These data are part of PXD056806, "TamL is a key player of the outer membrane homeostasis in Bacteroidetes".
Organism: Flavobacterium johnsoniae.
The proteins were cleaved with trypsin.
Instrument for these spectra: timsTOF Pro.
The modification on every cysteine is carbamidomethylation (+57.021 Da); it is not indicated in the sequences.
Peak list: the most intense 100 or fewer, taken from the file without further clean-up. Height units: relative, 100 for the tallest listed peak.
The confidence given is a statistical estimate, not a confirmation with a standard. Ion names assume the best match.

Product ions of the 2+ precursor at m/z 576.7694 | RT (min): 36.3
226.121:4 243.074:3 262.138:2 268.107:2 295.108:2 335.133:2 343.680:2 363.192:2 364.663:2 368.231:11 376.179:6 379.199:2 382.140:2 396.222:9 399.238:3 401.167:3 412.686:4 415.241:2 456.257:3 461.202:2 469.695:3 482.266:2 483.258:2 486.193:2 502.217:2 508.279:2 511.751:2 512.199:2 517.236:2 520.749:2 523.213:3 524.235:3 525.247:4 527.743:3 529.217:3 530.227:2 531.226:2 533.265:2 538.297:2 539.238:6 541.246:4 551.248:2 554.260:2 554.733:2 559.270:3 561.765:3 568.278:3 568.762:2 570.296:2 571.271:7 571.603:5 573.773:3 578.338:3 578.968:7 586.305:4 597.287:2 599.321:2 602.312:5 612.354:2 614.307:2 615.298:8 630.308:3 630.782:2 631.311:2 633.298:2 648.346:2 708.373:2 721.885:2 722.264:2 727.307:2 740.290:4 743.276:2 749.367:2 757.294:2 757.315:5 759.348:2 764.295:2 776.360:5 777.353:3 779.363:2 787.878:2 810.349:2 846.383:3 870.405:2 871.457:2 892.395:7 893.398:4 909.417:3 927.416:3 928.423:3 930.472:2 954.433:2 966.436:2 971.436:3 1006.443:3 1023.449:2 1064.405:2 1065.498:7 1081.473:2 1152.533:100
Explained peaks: y2 (262.138), y3 (376.179), y4 (539.238), y6 (757.315), y7 (870.405), y8 (927.416), b3 (226.121), b5 (396.222), b6 (483.258), b7 (614.307), b8 (777.353), b10 (1006.443), y6-NH3 (740.290), y8-H2O (909.417), y10-H2O (1065.498), y10-H2O^2 (533.265), b8-H2O (759.348), precursor (1152.533), y8 M+1 (928.423)
Plausible peptides: {"S(-h2o)GVGISMYNDK": 0.70}
Precursor neutral mass: 1151.524 Da